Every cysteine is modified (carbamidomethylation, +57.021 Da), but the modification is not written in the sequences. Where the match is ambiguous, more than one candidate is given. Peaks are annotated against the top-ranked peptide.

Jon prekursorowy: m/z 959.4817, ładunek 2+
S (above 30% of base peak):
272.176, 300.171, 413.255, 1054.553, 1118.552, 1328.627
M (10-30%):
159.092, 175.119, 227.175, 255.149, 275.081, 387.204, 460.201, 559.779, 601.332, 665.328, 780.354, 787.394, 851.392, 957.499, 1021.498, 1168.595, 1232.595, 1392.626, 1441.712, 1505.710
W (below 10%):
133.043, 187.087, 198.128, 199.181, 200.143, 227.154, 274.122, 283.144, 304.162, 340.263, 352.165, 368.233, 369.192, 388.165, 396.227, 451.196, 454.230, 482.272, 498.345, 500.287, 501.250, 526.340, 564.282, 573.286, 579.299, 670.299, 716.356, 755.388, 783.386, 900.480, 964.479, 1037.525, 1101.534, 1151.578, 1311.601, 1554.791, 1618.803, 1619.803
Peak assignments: imm(C(cam)) at 133.043, imm(W) at 159.092, y1 at 175.119, int(LL-CO) at 199.181, int(LL) at 227.175, a2 at 272.176, int(LC) at 274.122, int(CN) at 275.081, b2 at 300.171, y2 at 304.162, int(LLC) at 387.204, int(LCN) at 388.165, b3 at 413.255, y3 at 451.196, int(PGLAD) at 454.230, a4 at 498.345, int(LLLC) at 500.287, int(LLCN) at 501.250, b4 at 526.340, y10²⁺ at 559.779, y4 at 564.282, y5-CH4SO at 601.332, y5 at 665.328, y6-CH4SO at 716.356, y6 at 780.354, b6-NH3 at 783.386, y7-CH4SO at 787.394, y7 at 851.392, y8-CH4SO at 900.480, y9-CH4SO at 957.499, y8 at 964.479, y9 at 1021.498, y10-CH4SO at 1054.553, y10-NH3 at 1101.534, y10 at 1118.552, y11-CH4SO at 1168.595, y11 at 1232.595, y12-CH4SO at 1328.627, y12 at 1392.626, y13-CH4SO at 1441.712, y13 at 1505.710, y14-CH4SO at 1554.791, y14 at 1618.803, y14 13C at 1619.803
Candidate: WLLLCNPGLADTIM(+15.99)ER 0.99
Molecular formula: C84H136N22O25S2; Calculated monoisotopic mass: 1916.9488 Da; Observed mass: 1916.949 Da; Stretches of unproven order: W1-L2

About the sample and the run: The sample comes from Sus scrofa domesticus. Recorded for this sample: material: decellularized heart extracellular matrix hydrogel. The digesting enzyme was trypsin. The spectra come from Q Exactive HF, and fragmentation was by HCD.